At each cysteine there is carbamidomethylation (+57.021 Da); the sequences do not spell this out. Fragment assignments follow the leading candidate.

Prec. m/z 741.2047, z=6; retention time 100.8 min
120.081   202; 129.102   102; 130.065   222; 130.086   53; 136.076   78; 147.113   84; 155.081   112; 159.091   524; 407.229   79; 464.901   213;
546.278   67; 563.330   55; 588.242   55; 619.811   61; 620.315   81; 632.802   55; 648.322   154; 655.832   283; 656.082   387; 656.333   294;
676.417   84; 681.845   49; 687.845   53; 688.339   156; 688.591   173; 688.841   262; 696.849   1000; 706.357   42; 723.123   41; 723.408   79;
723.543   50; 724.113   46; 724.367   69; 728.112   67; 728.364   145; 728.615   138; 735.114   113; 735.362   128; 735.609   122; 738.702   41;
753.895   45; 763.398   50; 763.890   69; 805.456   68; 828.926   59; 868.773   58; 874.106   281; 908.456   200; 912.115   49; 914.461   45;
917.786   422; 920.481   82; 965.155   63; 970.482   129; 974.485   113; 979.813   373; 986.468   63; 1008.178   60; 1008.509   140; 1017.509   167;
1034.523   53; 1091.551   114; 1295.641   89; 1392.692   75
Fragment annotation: 120.08 F immonium, 129.10 y1-H2O, 130.09 y1-NH3, 136.08 Y immonium, 147.11 y1, 155.08 int PG, 159.09 W immonium, 407.23 y3, 464.90 y12^3+, 546.28 y9^2+, 563.33 y4, 588.24 int PGFGND, 619.81 y10^2+, 620.32 y10^2+ isotope, 648.32 y11^2+, 676.42 y5, 687.85 y12-H2O^2+, 688.34 y12-NH3^2+, 688.84 y12-NH3^2+ isotope, 696.85 y12^2+, 763.40 b13^2+, 805.46 y6, 828.93 b14^2+, 874.11 b21^3+, 914.46 b8, 917.79 b22^3+, 920.48 y7, 979.81 b23^3+, 1017.51 b24^3+, 1034.52 y8, 1091.55 y9, 1295.64 y11, 1392.69 y12
Plausible peptides:
- HRHAPSVELRDVQMHLERQWNMWIPGFGNDELRPYK - highly likely, 90%
Modified residues: none
Elemental formula: C198H297N61O53S2
Theoretical neutral mass: 4441.1862 Da
Intensity explained: 60%
Backbone bonds with an ion: 17 of 35
Protein match: Transcription initiation factor TFIID subunit 12 (LOC113499529, A0A7E5W588)
Position in protein: 119-154
Observed mass: 4441.185 Da
Residues whose order the peaks leave open: H1-E8, L9-Q13, H15-N21, P34-Y35

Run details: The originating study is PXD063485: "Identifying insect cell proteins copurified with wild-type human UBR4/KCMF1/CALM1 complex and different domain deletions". The sample was taken from Trichoplusia ni. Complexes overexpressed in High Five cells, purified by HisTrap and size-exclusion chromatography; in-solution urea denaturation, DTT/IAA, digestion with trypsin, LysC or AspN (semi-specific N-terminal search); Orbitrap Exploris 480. Conditions of this sample: strain: High Five cells; material: purified recombinant human UBR4/KCMF1/CALM1 complex with copurified insect proteins; extract: HisTrap affinity and size-exclusion purification. Cleavage enzyme: trypsin. Spectra were acquired by HCD fragmentation; the instrument was Orbitrap Exploris 480.